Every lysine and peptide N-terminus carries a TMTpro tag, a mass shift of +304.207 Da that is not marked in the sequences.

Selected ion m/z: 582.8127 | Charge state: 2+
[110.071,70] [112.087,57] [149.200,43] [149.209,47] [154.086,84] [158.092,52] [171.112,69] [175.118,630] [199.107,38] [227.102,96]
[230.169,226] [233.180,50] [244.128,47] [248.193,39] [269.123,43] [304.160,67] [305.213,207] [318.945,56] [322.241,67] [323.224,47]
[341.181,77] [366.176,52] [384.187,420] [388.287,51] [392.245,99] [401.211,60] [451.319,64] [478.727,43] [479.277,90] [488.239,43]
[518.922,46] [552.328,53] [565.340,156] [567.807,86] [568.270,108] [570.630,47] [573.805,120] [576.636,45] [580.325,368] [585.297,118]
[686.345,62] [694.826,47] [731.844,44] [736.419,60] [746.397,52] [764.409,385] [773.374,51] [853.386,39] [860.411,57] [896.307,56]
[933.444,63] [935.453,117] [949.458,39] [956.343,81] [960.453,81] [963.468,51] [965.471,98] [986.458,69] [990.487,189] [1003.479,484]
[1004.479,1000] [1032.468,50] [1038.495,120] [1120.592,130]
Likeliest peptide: SSTPSPER, probability 99%
Modified residues: only the fixed ones
Calculated mass: 1163.6107 Da
Mass error: +0.1 ppm
Matched intensity: 40%
Cleavages seen: 7 of 7
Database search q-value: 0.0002
Protein match: Intermembrane lipid transfer protein VPS13C (Vps13c, Q8BX70)
Protein positions: 837-844
Protein's organism: Mus musculus
Stretches of unproven order: none
Interpreted peaks: y1 = 175.118; y3-NH3 = 384.187; b5 = 764.409; b3 = 580.325; whole tag = 305.213; prec-H2O²⁺ = 573.805; y5 = 585.297; y5-NH3 = 568.270; b1 = 392.245; b2 = 479.277; y2 = 304.160; y6 = 686.345; y3 = 401.211; imm. R-NH3 = 112.087; a3 = 552.328; y1-NH3 = 158.092; b5-H2O = 746.397; y7 = 773.374; y4 = 488.239

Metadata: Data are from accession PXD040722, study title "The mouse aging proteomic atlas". Organism: Mus musculus. Conditions of this sample: strain: C57BL/6J; genotype: wild type; mixed in run: ages 6, 15, 24 and 30 months. Proteolytic enzyme: trypsin. The data come from Orbitrap Fusion Lumos.